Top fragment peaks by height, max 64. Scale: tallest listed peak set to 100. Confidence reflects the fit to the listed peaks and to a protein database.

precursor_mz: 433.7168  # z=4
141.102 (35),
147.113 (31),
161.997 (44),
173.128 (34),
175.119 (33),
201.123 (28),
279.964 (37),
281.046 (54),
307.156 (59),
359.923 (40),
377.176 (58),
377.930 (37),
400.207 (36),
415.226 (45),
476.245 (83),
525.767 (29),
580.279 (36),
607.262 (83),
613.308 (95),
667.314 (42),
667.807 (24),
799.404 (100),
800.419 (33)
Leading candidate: VGK(+114.04)SSC(+57.02)TVSVHVSDR
Confidence: very high
Next best: -
Chemical formula: C69H118N24O26S | Error: +0.6 ppm | Bonds covered: 7 of 14 | From protein: Titin (Ttn, A2ASS6) | Observed mass: 1730.838 Da | Residues whose order the peaks leave open: V1-K3, C6-V8, S9-V10, S13-D14
Peak annotations: 173.128 [int TV-CO], 175.119 [y1], 201.123 [int TV], 307.156 [y5(2+)], 377.176 [y3], 400.207 [y7(2+)], 476.245 [y4], 580.279 [y10(2+)], 613.308 [y5], 667.314 [y12(2+)], 799.404 [y7]

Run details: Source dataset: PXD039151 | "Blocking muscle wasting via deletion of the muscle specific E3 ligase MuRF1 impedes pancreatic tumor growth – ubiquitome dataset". The biological source of the sample is Mus musculus. Conditions of this sample: material: tibialis anterior muscle (pooled); extract: diGly (K-ε-GG) ubiquitin remnant peptide enrichment. Digested with trypsin. The fragmentation method was HCD, and the measurements were made on Orbitrap Fusion Lumos.